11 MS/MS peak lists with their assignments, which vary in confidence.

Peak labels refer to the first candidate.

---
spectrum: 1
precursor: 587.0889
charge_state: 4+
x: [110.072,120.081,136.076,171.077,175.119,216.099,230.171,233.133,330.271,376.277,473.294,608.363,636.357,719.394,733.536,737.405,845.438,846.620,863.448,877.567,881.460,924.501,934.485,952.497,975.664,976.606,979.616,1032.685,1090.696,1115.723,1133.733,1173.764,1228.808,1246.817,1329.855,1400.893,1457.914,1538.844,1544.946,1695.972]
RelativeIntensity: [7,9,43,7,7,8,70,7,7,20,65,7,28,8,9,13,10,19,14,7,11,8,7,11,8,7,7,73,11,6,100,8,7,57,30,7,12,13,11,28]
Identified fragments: 376.277 y1 +K[TMT6plex], 733.536 y2 +K[TMT6plex], 846.620 y3 +L, 975.664 y4 +E, 1032.685 y5 +G, 1133.733 y6 +T, 1246.817 y7 +L, 473.294 b2 +[TMT6plex]-KD, 636.357 b3 +Y, 737.405 b4 +T, 881.460 b6 +SG, 952.497 b7 +A, 1115.723 y6-H2O, 1228.808 y7-H2O, 1329.855 y8-CH4SO, 1400.893 y9-CH4SO, 1457.914 y10-CH4SO, 1544.946 y11-CH4SO, 719.394 b4-H2O, 863.448 b6-H2O, 934.485 b7-H2O, 330.271 a1, 608.363 a3, 924.501 a7, 216.099 SGA internal, 136.076 Imm-Y, 230.171 intact tag
Proposed peptide: [TMT6plex]-KDYTSGAM[Oxidation]LTGELK[TMT6plex]K[TMT6plex] (50%); else K[TMT6plex]DYTSGAM[Oxidation]LTGELK[TMT6plex]K[TMT6plex] (45%)
Organism: Homo sapiens

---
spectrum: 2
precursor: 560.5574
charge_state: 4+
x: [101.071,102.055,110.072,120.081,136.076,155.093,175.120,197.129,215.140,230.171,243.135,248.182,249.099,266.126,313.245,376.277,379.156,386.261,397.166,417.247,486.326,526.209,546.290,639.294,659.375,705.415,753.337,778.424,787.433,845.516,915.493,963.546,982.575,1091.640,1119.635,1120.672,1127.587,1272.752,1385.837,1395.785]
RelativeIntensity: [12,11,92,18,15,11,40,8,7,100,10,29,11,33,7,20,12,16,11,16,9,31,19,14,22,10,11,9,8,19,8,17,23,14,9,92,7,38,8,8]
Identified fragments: 175.120 y1 +R, 417.247 y3 +LE, 546.290 y4 +E, 659.375 y5 +L, 787.433 y6 +Q, 915.493 y7 +Q, 1272.752 y8 +K[TMT6plex], 1385.837 y9 +L, 266.126 b2 +HQ, 397.166 b3 +M, 526.209 b4 +E, 639.294 b5 +L, 753.337 b6 +N, 249.099 b2-NH3, 379.156 b3-H2O, 197.129 TL-H2O internal, 215.140 TL internal, 243.135 EL internal, 486.326 K[TMT6plex]Q internal, 101.071 Imm-Q, 102.055 Imm-E, 110.072 Imm-H, 230.171 intact tag
Proposed peptide: HQMELNTLK[TMT6plex]QQLELER (99%)
Mass error: +0.5 ppm | Bonds covered: 13 of 15 | Organism: Homo sapiens

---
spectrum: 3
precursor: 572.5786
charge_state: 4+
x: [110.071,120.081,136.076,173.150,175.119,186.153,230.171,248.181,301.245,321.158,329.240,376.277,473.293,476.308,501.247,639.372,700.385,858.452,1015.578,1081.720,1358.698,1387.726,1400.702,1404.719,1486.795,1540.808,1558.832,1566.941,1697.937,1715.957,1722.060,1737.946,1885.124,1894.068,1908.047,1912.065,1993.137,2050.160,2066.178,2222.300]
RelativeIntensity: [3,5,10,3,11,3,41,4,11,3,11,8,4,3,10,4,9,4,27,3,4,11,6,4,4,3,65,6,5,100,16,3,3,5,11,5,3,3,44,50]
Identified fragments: 175.119 y1 +R, 501.247 y3 +YY, 329.240 b1 +[TMT6plex]-V, 476.308 b2 +F, 639.372 b3 +Y, 321.158 y2-NH3, 1894.068 y11-CH4SO, 1722.060 b9-CH4SO, 1885.124 b10-CH4SO, 301.245 a1, 120.081 Imm-F, 136.076 Imm-Y, 230.171 intact tag
Proposed peptide: [TMT6plex]-VFYLK[TMT6plex]M[Oxidation]K[TMT6plex]GDYYR isolated at M+1 (60%)

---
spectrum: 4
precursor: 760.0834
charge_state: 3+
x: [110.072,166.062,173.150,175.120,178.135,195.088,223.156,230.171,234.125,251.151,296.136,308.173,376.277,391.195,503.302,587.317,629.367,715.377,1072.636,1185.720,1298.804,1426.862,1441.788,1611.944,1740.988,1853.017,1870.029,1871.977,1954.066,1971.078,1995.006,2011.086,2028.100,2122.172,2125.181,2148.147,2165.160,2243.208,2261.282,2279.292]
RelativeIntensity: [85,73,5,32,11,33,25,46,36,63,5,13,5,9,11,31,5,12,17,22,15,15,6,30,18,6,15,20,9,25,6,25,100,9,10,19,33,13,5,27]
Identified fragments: 175.120 y1 +R, 391.195 y3 +SE, 587.317 y5 +PV, 715.377 y6 +Q, 1072.636 y7 +K[TMT6plex], 1185.720 y8 +L, 1298.804 y9 +I, 1426.862 y10 +Q, 1611.944 y12 +GQ, 1740.988 y13 +E, 1870.029 y14 +E, 1971.078 y15 +T, 2028.100 y16 +G, 2165.160 y17 +H, 251.151 b2 +IH, 308.173 b3 +G, 1853.017 y14-NH3, 1954.066 y15-NH3, 2011.086 y16-NH3, 2148.147 y17-NH3, 223.156 a2, 195.088 HG internal, 296.136 HGT internal, 110.072 Imm-H, 230.171 intact tag
Proposed peptide: IHGTEEGQQILK[TMT6plex]QPVSER (99%)
Mass error: +0.2 ppm | Bonds covered: 14 of 17 | Organism: Homo sapiens

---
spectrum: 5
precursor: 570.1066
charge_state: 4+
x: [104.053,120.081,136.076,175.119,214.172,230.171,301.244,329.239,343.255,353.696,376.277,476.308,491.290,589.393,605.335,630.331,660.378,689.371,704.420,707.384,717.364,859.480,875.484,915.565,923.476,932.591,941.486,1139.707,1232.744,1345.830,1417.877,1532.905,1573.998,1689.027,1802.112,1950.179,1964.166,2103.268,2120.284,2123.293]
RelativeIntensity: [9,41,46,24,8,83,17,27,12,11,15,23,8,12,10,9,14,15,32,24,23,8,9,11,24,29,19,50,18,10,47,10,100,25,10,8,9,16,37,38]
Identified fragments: 175.119 y1 +R, 932.591 y6, 1573.998 y10, 1689.027 y11 +N[Deamidated], 1802.112 y12 +L, 329.239 b1 +[TMT6plex]-V, 476.308 b2 +F, 589.393 b3 +L, 704.420 b4 +N[Deamidated], 875.484 b6 +GN, 1232.744 b7 +K[TMT6plex], 1345.830 b8 +L, 915.565 y6-NH3, 301.244 a1, 120.081 Imm-F, 230.171 intact tag
Proposed peptide: [TMT6plex]-VFLN[Deamidated]GNK[TMT6plex]LPVK[TMT6plex]GFR (99%)
Mass error: -0.2 ppm | Bonds covered: 8 of 13 | Organism: Homo sapiens

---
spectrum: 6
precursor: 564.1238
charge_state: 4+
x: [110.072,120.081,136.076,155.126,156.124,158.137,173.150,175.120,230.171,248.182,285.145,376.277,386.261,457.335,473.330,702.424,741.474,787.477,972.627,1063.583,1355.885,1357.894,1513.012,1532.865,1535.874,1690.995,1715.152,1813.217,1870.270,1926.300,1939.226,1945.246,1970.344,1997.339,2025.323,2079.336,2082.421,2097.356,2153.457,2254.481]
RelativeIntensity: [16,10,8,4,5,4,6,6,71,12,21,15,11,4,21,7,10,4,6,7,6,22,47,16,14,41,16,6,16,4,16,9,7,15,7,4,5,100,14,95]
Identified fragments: none made
Proposed peptide: no reliable match

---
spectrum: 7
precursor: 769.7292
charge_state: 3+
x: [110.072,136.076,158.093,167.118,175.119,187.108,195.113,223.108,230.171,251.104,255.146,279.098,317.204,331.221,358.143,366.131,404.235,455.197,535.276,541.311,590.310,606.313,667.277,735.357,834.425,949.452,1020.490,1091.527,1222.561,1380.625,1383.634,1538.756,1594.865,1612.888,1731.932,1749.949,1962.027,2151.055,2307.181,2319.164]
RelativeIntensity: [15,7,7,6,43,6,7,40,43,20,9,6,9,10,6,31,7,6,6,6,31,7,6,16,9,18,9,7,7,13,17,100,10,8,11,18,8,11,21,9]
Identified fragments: 175.119 y1 +R, 541.311 y5, 158.093 y1-NH3, 255.146 y2-NH3, 230.171 intact tag
Proposed peptide: [TMT6plex]-QC[Carbamidomethyl]C[Carbamidomethyl]DEIMK[TMT6plex]IETPAPR isolated at M+1 (60%)

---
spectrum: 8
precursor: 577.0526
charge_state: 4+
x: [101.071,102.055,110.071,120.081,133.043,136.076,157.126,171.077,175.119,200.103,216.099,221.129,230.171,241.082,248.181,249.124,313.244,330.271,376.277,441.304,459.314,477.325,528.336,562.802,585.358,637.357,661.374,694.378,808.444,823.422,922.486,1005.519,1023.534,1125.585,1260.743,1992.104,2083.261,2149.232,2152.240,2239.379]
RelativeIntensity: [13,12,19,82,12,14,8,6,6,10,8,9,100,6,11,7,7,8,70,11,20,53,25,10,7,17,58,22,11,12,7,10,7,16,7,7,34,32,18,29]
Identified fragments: 376.277 y1 +K[TMT6plex], 477.325 y2 +T, 637.357 y3 +C[Carbamidomethyl], 694.378 y4 +G, 823.422 y5 +E, 459.314 b2 +K[TMT6plex]T, 661.374 b4 +SD, 808.444 b5 +F, 922.486 b6 +N, 1023.534 b7 +T, 441.304 b2-H2O, 528.336 b3-H2O, 1005.519 b7-H2O, 330.271 a1, 200.103 AQ internal, 216.099 NT internal, 221.129 TF-CO internal, 249.124 TF internal, 101.071 Imm-Q, 102.055 Imm-E, 120.081 Imm-F, 133.043 Imm-C(cam), 230.171 intact tag
Proposed peptide: K[TMT6plex]TSDFNTFLAQEGC[Carbamidomethyl]TK[TMT6plex] (95%)
Mass error: -0.6 ppm | Bonds covered: 10 of 15 | Organism: Homo sapiens

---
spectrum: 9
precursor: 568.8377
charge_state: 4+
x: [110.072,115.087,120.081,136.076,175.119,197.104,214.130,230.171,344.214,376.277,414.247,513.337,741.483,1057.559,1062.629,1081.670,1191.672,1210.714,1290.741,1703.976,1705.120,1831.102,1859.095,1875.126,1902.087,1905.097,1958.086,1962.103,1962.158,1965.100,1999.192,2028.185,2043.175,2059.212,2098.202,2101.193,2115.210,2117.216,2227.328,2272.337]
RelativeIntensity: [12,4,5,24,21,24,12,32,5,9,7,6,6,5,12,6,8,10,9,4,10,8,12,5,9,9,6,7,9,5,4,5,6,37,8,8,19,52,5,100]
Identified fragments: 175.119 y1 +R, 414.247 y4 +PAA, 1062.629 y8, 1191.672 y9 +E, 1290.741 y10 +V, 1875.126 y14, 1962.158 y15 +S, 2059.212 y16 +P, 214.130 b2 +GR, 1081.670 b9, 1210.714 b10 +E, 1859.095 b14, 197.104 b2-NH3, 1831.102 a14, 2272.337 prec, 120.081 Imm-F, 230.171 intact tag
Proposed peptide: GRPSGK[TMT6plex]GIVEFSGK[TMT6plex]PAAR (90%)
Mass error: -0.0 ppm | Bonds covered: 8 of 17 | Organism: Homo sapiens

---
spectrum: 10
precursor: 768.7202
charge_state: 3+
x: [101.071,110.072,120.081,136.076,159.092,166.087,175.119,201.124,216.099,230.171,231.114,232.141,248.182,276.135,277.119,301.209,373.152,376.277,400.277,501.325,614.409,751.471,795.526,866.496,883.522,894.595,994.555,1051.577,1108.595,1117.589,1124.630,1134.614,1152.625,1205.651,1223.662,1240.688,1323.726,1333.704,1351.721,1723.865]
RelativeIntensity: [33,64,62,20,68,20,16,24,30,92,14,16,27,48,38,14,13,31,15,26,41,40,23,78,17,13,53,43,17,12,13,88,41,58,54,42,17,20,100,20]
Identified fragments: 166.087 y1 +F, 301.209 b1 +[TMT6plex]-A, 400.277 b2 +V, 501.325 b3 +T, 614.409 b4 +L, 751.471 b5 +H, 866.496 b6 +D, 994.555 b7 +Q, 1051.577 b8 +G, 1152.625 b9 +T, 1223.662 b10 +A, 1351.721 b11 +Q, 1723.865 b14 +WAD, 276.135 y2-H2O, 277.119 y2-NH3, 1134.614 b9-H2O, 1205.651 b10-H2O, 1333.704 b11-H2O, 1124.630 a9, 1323.726 a11, 201.124 VT internal, 216.099 SQ internal, 373.152 WAD internal, 101.071 Imm-Q, 110.072 Imm-H, 120.081 Imm-F, 159.092 Imm-W, 230.171 intact tag
Proposed peptide: [TMT6plex]-AVTLHDQGTAQWADLSSQF (99%)
Mass error: +0.1 ppm | Bonds covered: 13 of 18 | Organism: Homo sapiens

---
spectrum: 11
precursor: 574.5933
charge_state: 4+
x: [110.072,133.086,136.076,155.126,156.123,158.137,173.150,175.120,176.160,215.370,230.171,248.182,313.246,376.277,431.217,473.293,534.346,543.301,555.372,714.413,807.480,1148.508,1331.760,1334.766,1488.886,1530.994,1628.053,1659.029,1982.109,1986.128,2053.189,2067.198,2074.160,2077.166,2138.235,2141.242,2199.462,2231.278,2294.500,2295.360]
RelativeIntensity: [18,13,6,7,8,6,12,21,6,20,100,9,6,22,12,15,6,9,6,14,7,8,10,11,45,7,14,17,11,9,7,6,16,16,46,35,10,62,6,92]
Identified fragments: 376.277 y1 +K[TMT6plex], 534.346 y3 +SA, 807.480 y6 +TTA, 1488.886 b7, 2295.360 prec, 230.171 intact tag
Proposed peptide: [TMT6plex]-AC[Carbamidomethyl]PK[TMT6plex]K[TMT6plex]TN[Deamidated]TTASAK[TMT6plex] (30%)

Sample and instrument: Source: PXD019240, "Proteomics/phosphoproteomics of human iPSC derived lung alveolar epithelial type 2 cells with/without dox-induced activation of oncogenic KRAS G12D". The sample originates from Homo sapiens. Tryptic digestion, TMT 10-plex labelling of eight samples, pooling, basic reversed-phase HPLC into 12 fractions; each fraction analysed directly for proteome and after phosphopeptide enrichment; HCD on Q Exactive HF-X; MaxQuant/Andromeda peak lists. Protein cleavage by trypsin. Analysis was carried out on Q Exactive HF-X. Fragment m/z values are singly charged equivalents where a charge could be assigned, and as recorded otherwise.